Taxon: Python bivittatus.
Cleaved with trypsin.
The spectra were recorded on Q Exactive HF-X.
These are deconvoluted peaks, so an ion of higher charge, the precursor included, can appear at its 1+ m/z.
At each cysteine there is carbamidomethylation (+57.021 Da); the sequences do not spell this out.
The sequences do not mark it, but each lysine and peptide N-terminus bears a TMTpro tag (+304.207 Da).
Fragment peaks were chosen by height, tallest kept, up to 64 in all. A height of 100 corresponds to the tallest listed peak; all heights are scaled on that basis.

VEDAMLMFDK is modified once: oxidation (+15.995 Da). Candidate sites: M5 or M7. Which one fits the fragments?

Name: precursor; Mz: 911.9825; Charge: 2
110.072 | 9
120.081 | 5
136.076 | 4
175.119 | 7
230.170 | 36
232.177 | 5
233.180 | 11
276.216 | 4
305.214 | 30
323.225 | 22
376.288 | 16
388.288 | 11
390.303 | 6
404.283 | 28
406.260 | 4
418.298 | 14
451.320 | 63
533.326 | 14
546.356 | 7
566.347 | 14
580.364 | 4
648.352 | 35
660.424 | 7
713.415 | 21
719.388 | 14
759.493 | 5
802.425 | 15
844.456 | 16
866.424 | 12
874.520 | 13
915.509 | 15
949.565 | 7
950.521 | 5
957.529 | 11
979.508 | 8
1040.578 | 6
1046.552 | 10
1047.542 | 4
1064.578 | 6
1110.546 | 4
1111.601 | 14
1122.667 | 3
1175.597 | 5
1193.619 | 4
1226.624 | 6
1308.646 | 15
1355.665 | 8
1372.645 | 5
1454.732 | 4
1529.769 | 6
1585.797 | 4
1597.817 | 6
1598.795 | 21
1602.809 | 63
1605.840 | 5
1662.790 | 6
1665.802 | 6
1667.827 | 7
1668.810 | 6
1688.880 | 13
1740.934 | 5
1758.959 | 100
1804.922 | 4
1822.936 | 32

y4 at 844.456, b5 at 866.424 and b6 at 979.508: consistent with M5, not with M7. The site of modification is M5; the peptide is VEDAM(ox)LMFDK.

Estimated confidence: very high, 99%
Assignments:
120.081 imm(F)
305.214 cleaved tag
376.288 a1
404.283 b1
451.320 y1
533.326 b2
566.347 y2
648.352 b3
713.415 y3
719.388 b4
802.425 b5-CH4SO
844.456 y4
866.424 b5
915.509 b6-CH4SO
979.508 b6
1040.578 y6-CH4SO
1046.552 b7-CH4SO
1110.546 b7
1193.619 b8-CH4SO
1308.646 b9-CH4SO
1372.645 b9